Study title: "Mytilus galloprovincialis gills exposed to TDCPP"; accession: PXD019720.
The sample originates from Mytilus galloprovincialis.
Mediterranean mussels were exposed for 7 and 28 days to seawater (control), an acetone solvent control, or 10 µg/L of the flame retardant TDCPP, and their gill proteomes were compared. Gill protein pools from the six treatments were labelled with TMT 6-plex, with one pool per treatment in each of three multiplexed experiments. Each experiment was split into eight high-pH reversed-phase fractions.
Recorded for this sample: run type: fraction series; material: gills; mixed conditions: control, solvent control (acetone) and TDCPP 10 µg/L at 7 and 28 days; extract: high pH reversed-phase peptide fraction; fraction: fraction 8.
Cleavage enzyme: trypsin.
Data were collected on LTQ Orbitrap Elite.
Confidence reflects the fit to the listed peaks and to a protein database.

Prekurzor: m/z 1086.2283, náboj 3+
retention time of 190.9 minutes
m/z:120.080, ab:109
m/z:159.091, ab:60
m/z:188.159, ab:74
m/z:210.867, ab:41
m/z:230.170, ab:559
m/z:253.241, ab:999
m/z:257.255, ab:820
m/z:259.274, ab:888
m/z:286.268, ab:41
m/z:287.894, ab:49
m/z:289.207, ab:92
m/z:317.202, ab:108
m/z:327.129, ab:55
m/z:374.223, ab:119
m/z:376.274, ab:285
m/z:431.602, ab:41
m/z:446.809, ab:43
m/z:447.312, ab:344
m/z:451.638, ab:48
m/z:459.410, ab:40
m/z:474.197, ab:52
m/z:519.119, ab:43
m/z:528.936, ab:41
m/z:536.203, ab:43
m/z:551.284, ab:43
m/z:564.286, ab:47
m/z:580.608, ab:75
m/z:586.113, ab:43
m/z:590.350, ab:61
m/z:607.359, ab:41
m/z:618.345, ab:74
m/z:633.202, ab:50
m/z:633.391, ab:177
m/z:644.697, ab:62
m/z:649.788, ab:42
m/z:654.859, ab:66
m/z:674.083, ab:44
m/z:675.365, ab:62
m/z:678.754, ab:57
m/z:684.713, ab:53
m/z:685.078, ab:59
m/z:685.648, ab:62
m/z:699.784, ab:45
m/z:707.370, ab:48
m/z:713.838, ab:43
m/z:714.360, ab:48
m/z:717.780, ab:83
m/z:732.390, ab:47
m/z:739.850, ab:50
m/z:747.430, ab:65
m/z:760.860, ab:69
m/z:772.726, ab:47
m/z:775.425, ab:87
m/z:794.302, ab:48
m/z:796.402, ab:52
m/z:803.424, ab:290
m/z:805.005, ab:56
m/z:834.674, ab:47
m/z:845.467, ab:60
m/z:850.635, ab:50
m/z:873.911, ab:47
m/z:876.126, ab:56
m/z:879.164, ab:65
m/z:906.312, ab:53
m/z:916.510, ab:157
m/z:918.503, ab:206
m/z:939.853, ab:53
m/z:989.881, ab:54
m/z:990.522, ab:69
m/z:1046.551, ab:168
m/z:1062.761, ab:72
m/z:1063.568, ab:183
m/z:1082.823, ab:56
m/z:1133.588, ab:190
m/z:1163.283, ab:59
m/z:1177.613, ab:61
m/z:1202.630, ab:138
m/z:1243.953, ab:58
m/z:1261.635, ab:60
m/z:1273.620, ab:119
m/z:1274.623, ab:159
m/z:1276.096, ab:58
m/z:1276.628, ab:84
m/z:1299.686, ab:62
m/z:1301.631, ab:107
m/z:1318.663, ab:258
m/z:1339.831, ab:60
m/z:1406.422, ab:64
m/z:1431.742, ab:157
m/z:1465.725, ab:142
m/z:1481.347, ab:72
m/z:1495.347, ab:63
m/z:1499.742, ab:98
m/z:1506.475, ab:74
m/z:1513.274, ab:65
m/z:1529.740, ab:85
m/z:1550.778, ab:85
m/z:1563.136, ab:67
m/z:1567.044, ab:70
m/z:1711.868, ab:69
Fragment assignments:
120.08: imm. F
159.09: imm. W
230.17: cleaved tag
289.21: a1
317.20: b1
327.13: internal PDN
374.22: b2
376.27: y1
447.31: y2
474.20: internal PDNF
590.35: a4
618.35: b4
633.39: y3
675.37: b5
707.37: b11-H2O++
747.43: y4
775.43: a6
803.42: b6
916.51: b7
918.50: y6
1046.55: y8
1063.57: b8
1133.59: y9
1202.63: b9-NH3
1261.64: y10
1299.69: b10-NH3
1301.63: y11-NH3
1318.66: y11
1431.74: b11
1465.73: y12
1711.87: y14
Candidates, best first:
1. (tmt)-SGPFGQLFRPDNFVFGQSGAGNNWAK(tmt) - 0.50
2. (tmt)-SGPFGQIFRPDNFVFGQSGAGNNWAK(tmt) - 0.50
Precursor neutral mass: 3255.663 Da